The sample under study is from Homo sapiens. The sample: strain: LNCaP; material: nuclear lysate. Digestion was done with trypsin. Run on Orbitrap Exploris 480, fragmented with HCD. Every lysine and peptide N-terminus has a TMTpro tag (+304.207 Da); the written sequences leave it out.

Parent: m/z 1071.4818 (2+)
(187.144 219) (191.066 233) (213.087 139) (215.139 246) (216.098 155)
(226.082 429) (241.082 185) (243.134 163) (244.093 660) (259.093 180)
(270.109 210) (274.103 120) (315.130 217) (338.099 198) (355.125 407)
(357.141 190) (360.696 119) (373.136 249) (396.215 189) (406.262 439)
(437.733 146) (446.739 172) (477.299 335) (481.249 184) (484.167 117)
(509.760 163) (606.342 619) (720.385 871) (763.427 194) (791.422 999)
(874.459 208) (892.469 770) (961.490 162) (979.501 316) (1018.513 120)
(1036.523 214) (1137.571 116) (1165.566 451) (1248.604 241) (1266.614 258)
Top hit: TAENATSGETLEENEAGD (high)
PTMs: only the fixed ones; Error: -3.7 ppm; Protein: Proliferation-associated protein 2G4 (PA2G4, Q9UQ80); Position in protein: 377-394
Labelled peaks:
(187.144 219)(int(TL-CO)) (191.066 233)(y_2) (213.087 139)(?) (215.139 246)(int(TL)) (216.098 155)(?)
(226.082 429)(?) (241.082 185)(int(EE-H2O)) (243.134 163)(int(LE)) (244.093 660)(y_3-H2O) (259.093 180)(int(EE))
(270.109 210)(?) (274.103 120)(int(SGE)) (315.130 217)(int(AEN)) (338.099 198)(?) (355.125 407)(?)
(357.141 190)(?) (360.696 119)(?) (373.136 249)(y_4-H2O) (396.215 189)(?) (406.262 439)(b_1)
(437.733 146)(?) (446.739 172)(?) (477.299 335)(b_2) (481.249 184)(?) (484.167 117)(?)
(509.760 163)(?) (606.342 619)(b_3) (720.385 871)(b_4) (763.427 194)(a_5) (791.422 999)(b_5)
(874.459 208)(b_6-H2O) (892.469 770)(b_6) (961.490 162)(b_7-H2O) (979.501 316)(b_7) (1018.513 120)(b_8-H2O)
(1036.523 214)(b_8) (1137.571 116)(a_9) (1165.566 451)(b_9) (1248.604 241)(b_10-H2O) (1266.614 258)(b_10)